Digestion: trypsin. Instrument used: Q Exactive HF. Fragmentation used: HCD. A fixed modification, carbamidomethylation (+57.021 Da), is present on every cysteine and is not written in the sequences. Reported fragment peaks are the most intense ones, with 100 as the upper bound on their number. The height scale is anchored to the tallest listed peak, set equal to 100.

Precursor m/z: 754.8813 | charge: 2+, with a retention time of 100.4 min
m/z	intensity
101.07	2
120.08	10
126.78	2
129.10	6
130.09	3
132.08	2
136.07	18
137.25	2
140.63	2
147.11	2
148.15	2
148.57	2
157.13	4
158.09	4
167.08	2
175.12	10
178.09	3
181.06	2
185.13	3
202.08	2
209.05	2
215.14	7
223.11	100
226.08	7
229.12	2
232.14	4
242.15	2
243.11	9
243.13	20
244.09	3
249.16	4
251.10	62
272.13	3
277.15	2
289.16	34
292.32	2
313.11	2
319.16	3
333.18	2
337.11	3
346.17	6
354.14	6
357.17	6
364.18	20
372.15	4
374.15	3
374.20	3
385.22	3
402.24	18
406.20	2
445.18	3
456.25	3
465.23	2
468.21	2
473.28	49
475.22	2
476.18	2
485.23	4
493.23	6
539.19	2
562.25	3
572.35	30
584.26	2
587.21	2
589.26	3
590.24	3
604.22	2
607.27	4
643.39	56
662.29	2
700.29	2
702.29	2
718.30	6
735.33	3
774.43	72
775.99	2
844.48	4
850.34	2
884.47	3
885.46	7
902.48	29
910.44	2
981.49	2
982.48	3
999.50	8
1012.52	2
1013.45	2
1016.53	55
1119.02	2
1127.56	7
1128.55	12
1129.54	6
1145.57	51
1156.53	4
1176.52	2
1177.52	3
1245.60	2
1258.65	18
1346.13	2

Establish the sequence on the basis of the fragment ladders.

The neutral mass calculated from the precursor m/z 754.8813 and charge 2+ is 1507.748 Da.

The y ions, taken from the C-terminus, build up from water plus a proton (19.018):
y1 175.12: +156.10 = R
y2 232.14: +57.02 = G
y3 289.16: +57.02 = G
y4 402.24: +113.08 = L/I
y5 473.28: +71.04 = A
y6 572.35: +99.07 = V
y7 643.39: +71.04 = A
y8 774.43: +131.04 = M
y9 902.48: +128.05 = Q
y10 1016.53: +114.05 = N
y11 1145.57: +129.04 = E
y12 1258.65: +113.08 = L/I
Delta mass, final y ion to intact peptide (MH+): 250.11 = maybe S + Y; order not shown

b ions, from the N-terminus, starting at a proton (1.007):
b2 251.10: +250.09 = maybe S + Y; order not shown
b3 364.18: +113.08 = L/I
b4 493.23: +129.05 = E
b5 607.27: +114.04 = N
b6 735.33: +128.06 = Q

These singly charged ions give only part of the sequence: [250.09]LENQMAVALGGR. L is written for L/I.

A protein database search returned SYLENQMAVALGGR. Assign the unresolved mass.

250.09: SY, 250.095 by calculation
Total: 1507.745 Da calculated, 1507.748 Da from the precursor.

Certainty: 99%
Fragment assignments:
Imm-Q	101.07
Imm-Y	136.07
internal AL-CO	157.13
y1-NH3	158.09
y1	175.12
internal AL	185.13
internal LE-CO	215.14
a2	223.11
internal EN-H2O	226.08
y2	232.14
internal AVA	242.15
internal NQ	243.11
internal LE	243.13
internal EN	244.09
internal YL-CO	249.16
b2	251.10
y3-NH3	272.13
internal YL	277.15
y3	289.16
b3-H2O	346.17
internal ENQ-H2O	354.14
internal LEN	357.17
b3	364.18
internal ENQ	372.15
internal NQM	374.15
y4-NH3	385.22
y4	402.24
internal YLE	406.20
internal NQMA	445.18
y5-NH3	456.25
a4	465.23
y5	473.28
b4-H2O	475.22
internal LENQ	485.23
b4	493.23
y6	572.35
b5-H2O	589.26
b5-NH3	590.24
b5	607.27
y7	643.39
b6-NH3	718.30
b6	735.33
y8	774.43
y9-NH3	885.46
y9	902.48
y10-NH3	999.50
y10	1016.53
y11-H2O	1127.56
y11	1145.57
y12	1258.65